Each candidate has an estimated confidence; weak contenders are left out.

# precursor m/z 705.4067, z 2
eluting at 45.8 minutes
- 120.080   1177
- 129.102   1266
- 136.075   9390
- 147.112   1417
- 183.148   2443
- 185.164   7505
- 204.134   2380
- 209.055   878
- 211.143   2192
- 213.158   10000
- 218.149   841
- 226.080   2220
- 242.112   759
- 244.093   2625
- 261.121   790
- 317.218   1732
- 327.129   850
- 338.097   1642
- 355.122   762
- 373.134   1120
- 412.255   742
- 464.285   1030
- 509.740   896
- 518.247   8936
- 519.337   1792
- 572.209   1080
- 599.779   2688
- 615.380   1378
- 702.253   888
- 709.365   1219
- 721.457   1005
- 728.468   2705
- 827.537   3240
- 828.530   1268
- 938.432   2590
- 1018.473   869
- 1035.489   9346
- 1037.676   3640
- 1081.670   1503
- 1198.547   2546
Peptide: ENEPIVLQAVVAK 99%
Elemental formula: C63H108N16O20
Precursor error: +4.4 ppm
Bonds covered: 8 of 12
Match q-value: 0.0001
Protein match: Tubulin polyglutamylase ttll-5 (ttll-5, E9P886)
Organism: Caenorhabditis elegans
Order not shown by the fragments: E1-N2, P4-I5, Q8-V10
Peak assignments:
  147.112 y1
  218.149 y2
  317.218 y3
  615.380 y6
  728.468 y7
  827.537 y8
  1037.676 y10
  519.337 y10++
  244.093 b2
  373.134 b3
  129.102 y1-H2O
  226.080 b2-H2O
  355.122 b3-H2O
  412.255 int(VLQA)

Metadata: Organism of origin: Caenorhabditis elegans. The sample: material: embryos; treatment: heat stress (26 °C); extract: GFP-Trap immunoprecipitation. Protease: trypsin. Data were collected with HCD fragmentation on Orbitrap Exploris 480.